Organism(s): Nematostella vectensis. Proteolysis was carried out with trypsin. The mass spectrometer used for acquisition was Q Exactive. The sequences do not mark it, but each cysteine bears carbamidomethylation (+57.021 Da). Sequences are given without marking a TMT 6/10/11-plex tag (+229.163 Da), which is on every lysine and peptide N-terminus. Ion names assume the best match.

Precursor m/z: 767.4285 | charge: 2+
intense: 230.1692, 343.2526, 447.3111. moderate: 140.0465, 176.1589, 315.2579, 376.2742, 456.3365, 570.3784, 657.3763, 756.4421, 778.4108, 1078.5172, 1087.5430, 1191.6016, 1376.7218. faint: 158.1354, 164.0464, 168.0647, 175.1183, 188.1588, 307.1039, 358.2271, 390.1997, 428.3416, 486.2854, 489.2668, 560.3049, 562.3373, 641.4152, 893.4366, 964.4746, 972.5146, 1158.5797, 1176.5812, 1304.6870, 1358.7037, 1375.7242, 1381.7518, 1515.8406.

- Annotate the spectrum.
  tag ion: 230.1692
y2: 447.3111
b1: 343.2526
a1: 315.2579
y5: 778.4108
b8: 1087.5430
b5: 756.4421
b2: 456.3365
y9: 1191.6016
y8: 1078.5172
y1: 376.2742
b3: 570.3784
y3: 562.3373
y6: 893.4366
y7: 964.4746
b4: 641.4152
b7: 972.5146
b9: 1158.5797
a2: 428.3416

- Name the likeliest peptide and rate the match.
  IINADSEDAK 0.99

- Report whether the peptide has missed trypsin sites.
  Zero missed sites.

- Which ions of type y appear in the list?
  y1, y2, y3, y5, y6, y7, y8 and y9.

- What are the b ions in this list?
  b1, b2, b3, b4, b5, b7, b8 and b9.